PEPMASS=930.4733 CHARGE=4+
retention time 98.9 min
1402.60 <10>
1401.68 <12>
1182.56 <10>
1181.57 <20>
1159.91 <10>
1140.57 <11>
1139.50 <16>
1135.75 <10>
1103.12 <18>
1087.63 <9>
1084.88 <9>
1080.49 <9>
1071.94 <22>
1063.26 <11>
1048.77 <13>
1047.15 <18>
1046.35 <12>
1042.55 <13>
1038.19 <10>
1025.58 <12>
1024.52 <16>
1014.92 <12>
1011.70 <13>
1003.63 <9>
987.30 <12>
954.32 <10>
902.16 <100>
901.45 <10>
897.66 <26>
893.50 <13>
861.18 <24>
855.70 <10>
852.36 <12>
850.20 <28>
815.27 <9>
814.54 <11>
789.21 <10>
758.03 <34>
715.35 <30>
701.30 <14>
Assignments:
- 701.30: y14++
- 715.35: y7
- 814.54: y16++
- 850.20: y17++
- 852.36: y8
- 1024.52: b8
- 1025.58: b8 isotope
- 1103.12: b18++
- 1135.75: y22++
- 1139.50: b9
- 1140.57: b9 isotope
- 1159.91: b19++
- 1181.57: y12
- 1182.56: y12 isotope
- 1401.68: y14
- 1402.60: y14 isotope
Ranking: {"DWPREKLVDYFKNDTLAIIGYGSQGHGQGLNAR": "90%"}
PTMs: none; Chemical formula: C166H252N48O50; Calculated monoisotopic mass: 3717.8652 Da; Bonds covered: 10 of 32; From protein: Probable ketol-acid reductoisomerase, mitochondrial (ilv5, P78827); Neutral mass: 3717.864 Da; Stretches of unproven order: D1-V8, Y10-F11, K12-L16, G20-Y21, G22-G25, G27-R33

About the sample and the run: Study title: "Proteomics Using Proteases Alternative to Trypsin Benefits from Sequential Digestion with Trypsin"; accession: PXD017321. The biological source of the sample is Schizosaccharomyces pombe OY26. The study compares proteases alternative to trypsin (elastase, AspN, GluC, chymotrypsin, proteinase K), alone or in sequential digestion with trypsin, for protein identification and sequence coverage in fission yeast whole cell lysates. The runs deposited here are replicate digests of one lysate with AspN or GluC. Conditions of this sample: strain: oy26; material: whole cell lysate; extract: in-gel digest with AspN. Enzymatic digestion was performed using Asp-N. The instrument was LTQ Orbitrap Elite, and the fragmentation method was CID. Fragment m/z values are accurate only to about 0.5.